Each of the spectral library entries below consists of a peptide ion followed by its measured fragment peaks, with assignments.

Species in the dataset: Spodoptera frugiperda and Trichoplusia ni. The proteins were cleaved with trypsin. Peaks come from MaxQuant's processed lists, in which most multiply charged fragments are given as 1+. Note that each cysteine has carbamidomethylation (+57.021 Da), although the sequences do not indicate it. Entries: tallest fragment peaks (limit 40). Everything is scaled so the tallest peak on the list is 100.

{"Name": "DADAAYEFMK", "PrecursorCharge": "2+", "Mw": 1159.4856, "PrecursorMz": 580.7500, "mz": [110.072, 120.081, 129.102, 130.086, 136.076, 141.066, 147.113, 157.134, 159.077, 175.119, 183.113, 185.129, 185.165, 187.071, 207.113, 228.135, 235.107, 255.145, 258.109, 260.197, 262.086, 272.172, 278.153, 293.113, 302.098, 312.156, 361.154, 364.151, 425.222, 440.181, 516.293, 554.264, 615.363, 717.327, 788.363, 812.441, 859.404, 876.438, 911.508, 974.429], "I": [23, 25, 26, 15, 31, 16, 31, 21, 100, 20, 8, 27, 10, 58, 7, 9, 11, 12, 14, 9, 12, 11, 19, 18, 34, 13, 7, 10, 23, 11, 56, 12, 15, 17, 16, 22, 12, 13, 14, 7], "ann": ["", "F immonium", "y1-18", "y1-17", "Y immonium", "", "y1", "", "a2", "", "", "", "", "b2", "AY-28 internal", "", "AY internal", "", "ADA internal", "", "", "", "y2", "YE internal", "b3", "", "", "AYE internal", "y3", "YEF internal", "", "y4", "", "y5", "y6", "", "y7", "", "", "y8"]}
Probability: 0.99